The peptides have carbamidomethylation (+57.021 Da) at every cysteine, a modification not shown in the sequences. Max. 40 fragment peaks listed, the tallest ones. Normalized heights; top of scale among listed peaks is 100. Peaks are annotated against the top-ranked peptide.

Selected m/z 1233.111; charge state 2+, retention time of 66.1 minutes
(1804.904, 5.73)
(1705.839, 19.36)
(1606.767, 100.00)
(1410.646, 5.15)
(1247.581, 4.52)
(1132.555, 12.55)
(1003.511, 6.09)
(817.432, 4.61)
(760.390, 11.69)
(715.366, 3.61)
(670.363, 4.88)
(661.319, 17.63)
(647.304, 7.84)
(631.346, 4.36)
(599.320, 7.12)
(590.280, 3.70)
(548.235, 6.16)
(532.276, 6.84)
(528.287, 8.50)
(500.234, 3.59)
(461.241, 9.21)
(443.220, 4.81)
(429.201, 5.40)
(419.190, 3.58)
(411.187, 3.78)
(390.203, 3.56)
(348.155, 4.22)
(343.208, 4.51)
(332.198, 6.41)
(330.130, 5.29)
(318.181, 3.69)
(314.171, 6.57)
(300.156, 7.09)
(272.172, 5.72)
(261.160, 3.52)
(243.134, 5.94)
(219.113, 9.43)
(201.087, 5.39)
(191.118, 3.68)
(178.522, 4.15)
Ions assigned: 1606.767: y14, 1705.839: y15, 661.319: b6, 1132.555: y10, 760.390: b7, 219.113: b2, 461.241: b4, 528.287: y5, 300.156: int(AEV), 532.276: b5, 314.171: int(IEA), 332.198: b3, 1003.511: y9, 243.134: int(IE), 1804.904: y16, 272.172: y2, 429.201: int(EAEV), 201.087: int(EA), 330.130: int(EAE), 1410.646: y12, 670.363: y7, 817.432: y8, 1247.581: y11, 343.208: y3, 191.118: a2, 390.203: int(FIE), 261.160: int(FI)
Assignment: AFIEAEVVPVYDEWFAAGQAPR
Confidence: high
Modified residues: none
Intensity explained: 83%
Protein: Acyl-CoA dehydrogenase family protein (OGH68_12605, A0ABY6I8C4)
Taxon: Streptomyces peucetius
Order not fixed by the main ion series: A1-F2, P9-V10, G18-Q19, P21-R22

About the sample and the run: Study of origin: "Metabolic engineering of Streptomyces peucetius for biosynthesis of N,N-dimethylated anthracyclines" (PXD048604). The origin of the sample is Streptomyces peucetius subsp. caesius. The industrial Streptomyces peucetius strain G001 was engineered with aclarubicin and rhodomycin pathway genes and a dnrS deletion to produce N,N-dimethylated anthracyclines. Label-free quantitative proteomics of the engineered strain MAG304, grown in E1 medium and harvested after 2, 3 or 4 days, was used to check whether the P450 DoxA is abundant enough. Cleavage enzyme: trypsin. Spectra were recorded on Q Exactive HF using HCD fragmentation.